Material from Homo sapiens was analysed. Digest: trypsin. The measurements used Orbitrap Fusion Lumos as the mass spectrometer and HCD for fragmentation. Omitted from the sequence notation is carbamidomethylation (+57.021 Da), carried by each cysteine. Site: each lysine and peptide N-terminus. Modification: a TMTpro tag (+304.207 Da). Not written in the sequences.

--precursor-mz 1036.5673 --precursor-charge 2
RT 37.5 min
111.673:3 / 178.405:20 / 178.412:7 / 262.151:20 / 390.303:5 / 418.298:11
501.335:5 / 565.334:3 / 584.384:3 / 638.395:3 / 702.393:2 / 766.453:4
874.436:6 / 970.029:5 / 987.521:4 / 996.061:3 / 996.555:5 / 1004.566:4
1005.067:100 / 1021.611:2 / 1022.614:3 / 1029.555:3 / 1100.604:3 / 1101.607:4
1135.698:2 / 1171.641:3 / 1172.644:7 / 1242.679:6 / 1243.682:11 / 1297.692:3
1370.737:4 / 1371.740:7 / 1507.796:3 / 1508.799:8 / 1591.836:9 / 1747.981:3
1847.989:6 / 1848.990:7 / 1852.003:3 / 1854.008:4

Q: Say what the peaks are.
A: 262.151 = y2 +SR, 874.436 = y8, 987.521 = y9 +L, 1100.604 = y10 +L, 1171.641 = y11 +A, 1242.679 = y12 +A, 1370.737 = y13 +Q, 1507.796 = y14 +H, 418.298 = b1 +L, 565.334 = b2 +M[Oxidation], 702.393 = b3 +H, 501.335 = b2-CH4SO, 638.395 = b3-CH4SO, 766.453 = b4-CH4SO, 1021.611 = b7-CH4SO, 390.303 = a1, 1004.566 = precursor-CH4SO++, 1022.614 = b7-CH4SO 13C, 1101.607 = y10 13C

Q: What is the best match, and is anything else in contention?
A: LM[Oxidation]HQAALLGQALQDSR
Estimated probability: 99%

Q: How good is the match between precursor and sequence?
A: Calc. m/z 1036.5657, error +1.5 ppm.

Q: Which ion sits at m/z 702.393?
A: m/z 702.393 is assigned as b3, that is, the first 3 residues (LMH), charge 1+.